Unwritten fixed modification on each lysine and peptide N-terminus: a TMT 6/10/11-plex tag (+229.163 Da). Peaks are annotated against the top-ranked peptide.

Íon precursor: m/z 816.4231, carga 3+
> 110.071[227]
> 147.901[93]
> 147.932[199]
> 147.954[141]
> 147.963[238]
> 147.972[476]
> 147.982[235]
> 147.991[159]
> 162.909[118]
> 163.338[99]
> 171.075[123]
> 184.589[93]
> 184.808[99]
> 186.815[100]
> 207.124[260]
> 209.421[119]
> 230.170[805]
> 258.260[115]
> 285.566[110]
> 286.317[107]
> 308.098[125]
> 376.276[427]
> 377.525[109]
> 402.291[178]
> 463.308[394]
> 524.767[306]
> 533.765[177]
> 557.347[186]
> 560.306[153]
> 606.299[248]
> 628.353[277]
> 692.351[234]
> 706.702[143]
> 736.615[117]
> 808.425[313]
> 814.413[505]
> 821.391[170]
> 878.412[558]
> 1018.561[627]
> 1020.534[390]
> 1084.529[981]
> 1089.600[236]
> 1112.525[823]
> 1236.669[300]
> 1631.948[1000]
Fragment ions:
110.07 → immonium H
230.17 → whole tag
376.28 → y1
402.29 → a2
463.31 → y2
606.30 → b9^2
628.35 → b4-CH4SO
692.35 → b4
808.43 → y5
814.41 → b6-CH4SO
821.39 → b5
878.41 → b6
1018.56 → y7
1084.53 → a8
1089.60 → y8
1112.53 → b8
1236.67 → y9
Candidates, best first:
- TVM[Oxidation]DEGPHVFAPLSEESK (confidence 0.99)
Modifications: oxidation on M3; Elemental formula: C102[13C]8H173N23[15N]2O35S; Theoretical neutral mass: 2446.2456 Da; Error: +0.8 ppm; Bond coverage: 10 of 17; Source protein: Centromere/kinetochore protein zw10 homolog (ZW10, A0A8C0Q002); Location: 688-705; Neutral mass: 2446.247 Da

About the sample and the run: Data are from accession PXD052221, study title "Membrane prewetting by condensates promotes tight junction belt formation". The sample was prepared from Canis lupus familiaris. Experimental condition: strain: MDCK-II. The protease used was trypsin. Measurements were performed with Orbitrap Fusion Lumos as the instrument.